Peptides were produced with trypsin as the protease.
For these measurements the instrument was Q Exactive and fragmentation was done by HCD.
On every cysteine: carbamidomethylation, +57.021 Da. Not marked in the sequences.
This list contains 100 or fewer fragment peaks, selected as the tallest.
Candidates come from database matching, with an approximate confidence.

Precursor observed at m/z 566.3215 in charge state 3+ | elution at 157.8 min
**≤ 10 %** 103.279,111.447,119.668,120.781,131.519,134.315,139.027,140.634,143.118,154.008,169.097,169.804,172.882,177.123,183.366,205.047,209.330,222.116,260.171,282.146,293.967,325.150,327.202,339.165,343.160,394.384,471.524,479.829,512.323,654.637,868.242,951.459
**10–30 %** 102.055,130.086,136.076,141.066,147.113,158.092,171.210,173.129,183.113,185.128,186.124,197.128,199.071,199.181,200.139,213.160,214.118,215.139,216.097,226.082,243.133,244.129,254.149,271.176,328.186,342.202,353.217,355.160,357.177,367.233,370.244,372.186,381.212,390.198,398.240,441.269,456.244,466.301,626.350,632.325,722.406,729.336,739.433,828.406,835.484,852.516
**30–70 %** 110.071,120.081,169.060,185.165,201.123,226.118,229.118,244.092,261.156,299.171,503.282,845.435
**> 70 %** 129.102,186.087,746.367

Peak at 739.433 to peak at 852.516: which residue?
The gap is 113.083, which matches leucine or isoleucine (L/I), residue mass 113.084.

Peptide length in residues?
15 residues.

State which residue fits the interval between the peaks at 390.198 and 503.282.
It works out to 113.084, which fits leucine or isoleucine (L/I) (residue mass 113.084).

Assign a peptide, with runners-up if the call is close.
{"ANIVLDLLVNELENK": 0.99}

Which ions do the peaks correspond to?
147.113 [y1], 261.156 [y2], 390.198 [y3], 503.282 [y4], 632.325 [y5], 746.367 [y6], 845.435 [y7], 186.087 [b2], 299.171 [b3], 398.240 [b4], 626.350 [b6], 739.433 [b7], 852.516 [b8], 129.102 [y1-H2O], 130.086 [y1-NH3], 244.129 [y2-NH3], 372.186 [y3-H2O], 729.336 [y6-NH3], 828.406 [y7-NH3], 169.060 [b2-NH3], 282.146 [b3-NH3], 381.212 [b4-NH3], 722.406 [b7-NH3], 835.484 [b8-NH3], 158.092 [a2], 271.176 [a3], 370.244 [a4], 325.150 [internal-VNE-H2O], 327.202 [internal-NIV], 328.186 [internal-VLD], 339.165 [internal-NEL-H2O], 342.202 [internal-LDL], 343.160 [internal-VNE], 357.177 [internal-NEL], 441.269 [internal-IVLD], 456.244 [internal-LVNE], 102.055 [immonium E]

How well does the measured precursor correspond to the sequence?
The calculated m/z is 566.3208, so the error is +1.2 ppm.